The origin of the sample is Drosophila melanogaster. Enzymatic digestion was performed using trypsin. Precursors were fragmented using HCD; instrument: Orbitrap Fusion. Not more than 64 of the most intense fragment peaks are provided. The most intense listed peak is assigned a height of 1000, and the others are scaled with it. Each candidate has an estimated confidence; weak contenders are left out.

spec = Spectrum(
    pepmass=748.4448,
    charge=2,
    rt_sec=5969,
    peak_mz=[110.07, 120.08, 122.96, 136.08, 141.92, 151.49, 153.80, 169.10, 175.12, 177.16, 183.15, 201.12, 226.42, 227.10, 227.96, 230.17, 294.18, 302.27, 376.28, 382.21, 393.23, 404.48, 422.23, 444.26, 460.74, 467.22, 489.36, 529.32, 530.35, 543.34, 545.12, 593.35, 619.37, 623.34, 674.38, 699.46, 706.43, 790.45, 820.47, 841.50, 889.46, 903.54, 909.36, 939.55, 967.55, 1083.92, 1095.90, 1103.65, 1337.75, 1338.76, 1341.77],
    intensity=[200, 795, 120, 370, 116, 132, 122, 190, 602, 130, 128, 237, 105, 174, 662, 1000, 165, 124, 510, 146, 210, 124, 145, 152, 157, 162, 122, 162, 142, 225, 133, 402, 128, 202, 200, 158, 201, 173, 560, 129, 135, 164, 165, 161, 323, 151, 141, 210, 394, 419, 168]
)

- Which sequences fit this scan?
  [+229.1629]-YSIINFILQR (confidence 0.99)

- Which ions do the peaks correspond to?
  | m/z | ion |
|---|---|
| 120.08 | imm F |
| 136.08 | imm Y |
| 175.12 | y1 |
| 230.17 | cleaved tag |
| 393.23 | b1 |
| 593.35 | b3 |
| 706.43 | b4 |
| 790.45 | y6 |
| 820.47 | b5 |
| 903.54 | y7 |
| 939.55 | a6 |
| 967.55 | b6 |
| 1103.65 | y9 |

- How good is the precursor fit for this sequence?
  From the calculated m/z, 748.4453, an error of -0.7 ppm follows.

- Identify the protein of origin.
  Anoctamin (CG10353-RD, D3PFF9), residues 328 to 337 (not unique: other genes encoding it, 2).